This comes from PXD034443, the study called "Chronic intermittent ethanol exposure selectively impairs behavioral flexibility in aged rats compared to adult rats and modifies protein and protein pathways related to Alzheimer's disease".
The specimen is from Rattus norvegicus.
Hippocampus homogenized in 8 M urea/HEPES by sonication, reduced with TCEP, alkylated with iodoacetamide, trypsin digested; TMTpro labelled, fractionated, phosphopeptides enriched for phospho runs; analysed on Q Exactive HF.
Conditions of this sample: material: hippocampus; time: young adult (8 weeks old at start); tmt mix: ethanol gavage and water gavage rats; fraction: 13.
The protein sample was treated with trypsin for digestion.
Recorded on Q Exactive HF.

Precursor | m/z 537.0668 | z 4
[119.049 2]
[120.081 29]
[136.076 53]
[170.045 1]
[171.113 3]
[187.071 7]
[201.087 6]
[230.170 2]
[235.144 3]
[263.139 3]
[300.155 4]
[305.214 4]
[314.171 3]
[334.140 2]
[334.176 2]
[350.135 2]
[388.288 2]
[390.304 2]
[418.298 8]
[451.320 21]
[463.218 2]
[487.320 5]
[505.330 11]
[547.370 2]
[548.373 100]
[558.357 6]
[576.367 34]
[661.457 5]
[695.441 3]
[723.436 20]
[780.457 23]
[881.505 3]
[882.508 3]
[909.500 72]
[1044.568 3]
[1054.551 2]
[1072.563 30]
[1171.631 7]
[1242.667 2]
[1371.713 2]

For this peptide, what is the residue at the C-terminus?
K, that is, lysine.

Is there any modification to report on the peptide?
Yes, it bears a TMTpro tag on the N-terminus and a TMTpro tag on K14.

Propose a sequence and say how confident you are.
{"(tmtpro)-LSAFGEYVAEILPK(tmtpro)": "99%"}

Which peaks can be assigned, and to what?
mz,ion
451.32,y(1)
548.37,y(2)
661.46,y(3)
418.30,b(1)
505.33,b(2)
576.37,b(3)
723.44,b(4)
780.46,b(5)
909.50,b(6)
1072.56,b(7)
1171.63,b(8)
1242.67,b(9)
1371.71,b(10)
487.32,b(2)-18
558.36,b(3)-18
1054.55,b(7)-18
390.30,a(1)
695.44,a(4)
881.51,a(6)
1044.57,a(7)
171.11,int(VA)
187.07,int(GE)
201.09,int(AE)
235.14,int(YV-28)
263.14,int(YV)
300.16,int(VAE)
314.17,int(AEI)
334.14,int(FGE)
334.18,int(YVA)
350.14,int(GEY)
463.22,int(EYVA)
120.08,Imm-F
136.08,Imm-Y
305.21,tag ion
882.51,a(6) 13C

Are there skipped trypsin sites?
No missed sites.

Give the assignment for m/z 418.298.
mz=418.298; ion=b(1); description=the first residue (L), charge 1+